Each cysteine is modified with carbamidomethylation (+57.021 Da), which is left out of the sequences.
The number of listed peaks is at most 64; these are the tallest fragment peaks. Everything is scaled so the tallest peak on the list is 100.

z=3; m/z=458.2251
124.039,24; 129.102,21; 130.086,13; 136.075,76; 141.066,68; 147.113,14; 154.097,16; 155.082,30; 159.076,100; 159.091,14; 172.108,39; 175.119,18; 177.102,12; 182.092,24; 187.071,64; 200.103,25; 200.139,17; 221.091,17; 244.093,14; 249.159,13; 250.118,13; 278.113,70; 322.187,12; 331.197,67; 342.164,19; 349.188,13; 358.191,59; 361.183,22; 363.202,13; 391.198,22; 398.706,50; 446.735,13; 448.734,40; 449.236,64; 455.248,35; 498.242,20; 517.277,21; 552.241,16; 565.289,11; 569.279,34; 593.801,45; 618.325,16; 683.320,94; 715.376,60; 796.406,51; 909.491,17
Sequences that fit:
- GEGGYLINAHGER, 99%
Chemical formula: C58H89N19O20; Share of listed intensity explained: 52%; Cleavages seen: 9 of 12; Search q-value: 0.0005; Measured neutral mass: 1371.653 Da; Order taken from the database: G1-E2, G4-Y5, G11-E12
Fragment annotation:
124.039,24 ?; 129.102,21 ?; 130.086,13 ?; 136.075,76 imm. Y; 141.066,68 ?; 147.113,14 ?; 154.097,16 ?; 155.082,30 ?; 159.076,100 a2; 159.091,14 ?; 172.108,39 ?; 175.119,18 y1; 177.102,12 ?; 182.092,24 ?; 187.071,64 b2; 200.103,25 ?; 200.139,17 ?; 221.091,17 int(GY); 244.093,14 b3; 249.159,13 ?; 250.118,13 ?; 278.113,70 int(GGY); 322.187,12 ?; 331.197,67 ?; 342.164,19 y6^2+; 349.188,13 ?; 358.191,59 ?; 361.183,22 y3; 363.202,13 ?; 391.198,22 int(GGYL); 398.706,50 y7^2+; 446.735,13 y8-NH3^2+; 448.734,40 ?; 449.236,64 ?; 455.248,35 y8^2+; 498.242,20 y4; 517.277,21 ?; 552.241,16 ?; 565.289,11 y10^2+; 569.279,34 y5; 593.801,45 y11^2+; 618.325,16 ?; 683.320,94 y6; 715.376,60 ?; 796.406,51 y7; 909.491,17 y8

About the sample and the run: Digestion of the proteins employed trypsin. The instrument used was Orbitrap Astral.